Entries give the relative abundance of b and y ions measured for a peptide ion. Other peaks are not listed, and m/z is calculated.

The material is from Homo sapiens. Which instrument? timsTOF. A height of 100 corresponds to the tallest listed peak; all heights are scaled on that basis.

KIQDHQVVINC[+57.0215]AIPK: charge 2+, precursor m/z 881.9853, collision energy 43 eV
244.166 100 y2+
428.287 8 y4+
485.272 57 b4+
750.389 43 b6+
849.458 78 b7+
1013.581 47 y9+
1061.610 66 b9+
1278.699 46 y11+
1519.805 28 b13+

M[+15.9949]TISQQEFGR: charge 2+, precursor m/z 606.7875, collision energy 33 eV
232.140 24 y2+
249.090 48 b2+
362.174 34 b3+
379.209 52 y3+
449.206 34 b4+
508.251 59 y4+
577.265 27 b5+
636.310 44 y5+
705.324 29 b6+
764.369 19 y6+
834.366 35 b7+
851.401 100 y7+
964.485 41 y8+
981.435 25 b8+
1065.532 38 y9+

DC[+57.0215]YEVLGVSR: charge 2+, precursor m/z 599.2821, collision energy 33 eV
276.065 100 b2+
418.241 69 y4+
531.325 58 y5+
568.171 50 b4+
630.393 47 y6+
759.436 52 y7+
922.499 36 y8+

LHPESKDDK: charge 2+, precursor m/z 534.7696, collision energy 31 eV
251.150 37 b2+
377.167 25 y3+
505.262 29 y4+
592.294 21 y5+
721.336 26 y6+
807.400 32 b7+
818.389 100 y7+
922.427 22 b8+

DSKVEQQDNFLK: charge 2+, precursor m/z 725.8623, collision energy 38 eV
260.197 52 y2+
331.161 39 b3+
430.230 52 b4+
521.308 40 y4+
636.335 60 y5+
687.331 39 b6+
764.394 34 y6+
930.416 48 b8+
1021.495 37 y8+
1044.459 10 b9+
1120.563 100 y9+

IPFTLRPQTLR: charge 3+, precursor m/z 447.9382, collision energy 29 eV
442.277 46 y7++
492.801 38 y8++
517.309 29 y4+
566.335 100 y9++
614.362 31 y5+
614.862 73 y10++
1131.663 58 y9+

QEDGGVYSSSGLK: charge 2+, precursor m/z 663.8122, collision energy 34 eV
373.135 41 b3+
430.157 100 b4+
578.314 28 y6+
741.378 99 y7+
897.468 35 y9+
954.489 38 y10+
1069.516 22 y11+

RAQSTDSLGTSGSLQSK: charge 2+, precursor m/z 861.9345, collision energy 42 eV
619.341 48 y6+
659.311 17 b6+
864.442 25 y9+
1017.496 38 b10+
1064.558 100 y11+
1161.549 24 b12+

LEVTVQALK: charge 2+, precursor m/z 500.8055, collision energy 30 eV
243.134 20 b2+
331.234 79 y3+
342.202 52 b3+
443.250 100 b4+
459.293 70 y4+
558.361 47 y5+
659.409 51 y6+
741.414 47 b7+
758.477 85 y7+
887.520 15 y8+

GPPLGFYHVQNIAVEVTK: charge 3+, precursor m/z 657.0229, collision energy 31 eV
248.160 50 y2+
252.134 100 b3+
422.240 63 b5+
569.308 48 b6+
575.340 32 y5+
619.349 63 y11++
646.377 68 y6+
700.880 74 y12++
774.414 58 y13++
802.925 50 y14++
859.467 98 y15++
873.504 76 y8+
907.994 96 y16++
968.499 29 b9+
1100.631 59 y10+

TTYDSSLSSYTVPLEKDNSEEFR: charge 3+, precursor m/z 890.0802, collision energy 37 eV
481.193 45 b4+
568.225 42 b5+
731.862 100 y12++
781.348 59 y6+
863.918 79 y14++
907.434 10 y15++
950.950 72 y16++
1007.492 51 y17++
1024.469 8 y8+
1051.008 69 y18++
1094.524 48 y19++
1152.037 86 y20++
1153.512 61 y9+
1233.569 44 y21++
1247.561 60 b22++

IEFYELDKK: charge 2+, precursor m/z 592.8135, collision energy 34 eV
243.134 38 b2+
275.208 90 y2+
390.202 28 b3+
390.235 47 y3+
503.319 69 y4+
632.361 60 y5+
795.425 80 y6+
910.419 12 b7+
942.493 100 y7+
1071.536 18 y8+

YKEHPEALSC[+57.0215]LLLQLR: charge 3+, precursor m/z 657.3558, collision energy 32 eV
288.203 32 y2+
321.719 59 y5++
416.262 59 y3+
428.203 43 b7++
458.276 35 y7++
484.745 44 b8++
501.792 37 y8++
528.261 67 b9++
529.346 100 y4+
558.267 68 b4+
608.277 70 b10++
642.430 59 y5+
664.819 68 b11++
706.900 43 y12++
721.361 84 b12++
755.514 59 y6+
777.903 21 b13++
784.362 21 b6+
855.400 47 b7+
898.474 40 b15++
915.544 38 y7+
968.484 36 b8+
1002.576 36 y8+
1055.516 35 b9+
1115.661 15 y9+
1215.546 13 b10+
1328.630 25 b11+